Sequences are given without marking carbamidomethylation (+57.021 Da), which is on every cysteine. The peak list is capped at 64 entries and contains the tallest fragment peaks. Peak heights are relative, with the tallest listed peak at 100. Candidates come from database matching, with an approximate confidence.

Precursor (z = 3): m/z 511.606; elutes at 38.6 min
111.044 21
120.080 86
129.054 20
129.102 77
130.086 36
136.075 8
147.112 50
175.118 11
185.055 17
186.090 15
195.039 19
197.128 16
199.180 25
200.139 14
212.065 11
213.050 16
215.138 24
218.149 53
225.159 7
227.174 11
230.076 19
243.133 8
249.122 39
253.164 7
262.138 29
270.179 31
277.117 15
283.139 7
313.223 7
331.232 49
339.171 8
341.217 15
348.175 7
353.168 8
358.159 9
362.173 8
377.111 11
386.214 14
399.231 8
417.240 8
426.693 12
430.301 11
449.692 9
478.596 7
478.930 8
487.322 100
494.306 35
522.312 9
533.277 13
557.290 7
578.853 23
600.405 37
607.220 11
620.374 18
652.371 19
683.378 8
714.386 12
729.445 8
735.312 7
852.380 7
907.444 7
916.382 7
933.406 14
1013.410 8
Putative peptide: DNM(ox)LRGTEIGVLAK
Confidence: firm, 99%
PTMs: oxidation on M3 | Theoretical neutral mass: 1531.8028 Da | Intensity explained: 51% | Backbone bonds with an ion: 10 of 13 | Measured neutral mass: 1531.796 Da | Residues whose order the peaks leave open: D1-N2, R5-T7
Labelled peaks:
y1-18 129.102
y1-17 130.086
y1 147.112
y2-18 200.139
b2-18 212.065
b2-17 213.050
y2 218.149
b2 230.076
internal IGV 270.179
y3-18 313.223
y3 331.232
internal GVLA 341.217
b3 377.111
y4 430.301
y5 487.322
y10^2 522.312
y11^2 578.853
y6 600.405
y12-64^2 620.374
y12^2 652.371
y7 729.445
b8-17 916.382
b8 933.406

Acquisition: Organism of origin: Homo sapiens. Peptides were generated by digestion with trypsin. The technique used to fragment the peptides was HCD.